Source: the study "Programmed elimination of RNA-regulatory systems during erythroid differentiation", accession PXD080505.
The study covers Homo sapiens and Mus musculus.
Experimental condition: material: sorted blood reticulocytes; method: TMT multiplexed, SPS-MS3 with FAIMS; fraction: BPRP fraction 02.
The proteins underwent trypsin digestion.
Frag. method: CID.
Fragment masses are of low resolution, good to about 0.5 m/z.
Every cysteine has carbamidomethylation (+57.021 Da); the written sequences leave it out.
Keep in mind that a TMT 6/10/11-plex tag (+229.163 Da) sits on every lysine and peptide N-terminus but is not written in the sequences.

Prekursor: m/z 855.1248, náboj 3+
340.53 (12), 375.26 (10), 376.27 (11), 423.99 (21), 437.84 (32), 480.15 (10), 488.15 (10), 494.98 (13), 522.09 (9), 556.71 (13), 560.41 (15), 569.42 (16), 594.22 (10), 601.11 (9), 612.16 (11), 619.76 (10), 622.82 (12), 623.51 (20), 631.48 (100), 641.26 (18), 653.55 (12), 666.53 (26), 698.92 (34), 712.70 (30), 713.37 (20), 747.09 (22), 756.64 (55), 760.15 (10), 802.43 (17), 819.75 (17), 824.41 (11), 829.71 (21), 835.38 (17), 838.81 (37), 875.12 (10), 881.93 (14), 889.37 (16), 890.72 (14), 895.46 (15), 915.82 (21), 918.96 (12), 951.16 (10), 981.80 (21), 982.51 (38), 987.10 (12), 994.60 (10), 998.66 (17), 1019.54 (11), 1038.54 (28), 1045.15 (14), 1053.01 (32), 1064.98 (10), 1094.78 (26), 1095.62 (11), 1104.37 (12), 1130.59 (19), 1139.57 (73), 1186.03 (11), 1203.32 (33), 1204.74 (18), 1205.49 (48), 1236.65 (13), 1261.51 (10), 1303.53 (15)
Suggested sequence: KGTEICNYSYSSNILSIR, 0.99
Formula: C106[13C]8H185N27[15N]2O35S
Cleavages seen: 8 of 17
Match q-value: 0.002
Measured neutral mass: 2562.353 Da
Assignments:
375.26	y3
437.84	b4++
488.15	y4
631.48	b7++
756.64	b9++
802.43	y7
881.93	b11++
889.37	y8
1038.54	b14++
1139.57	y10
1261.51	b7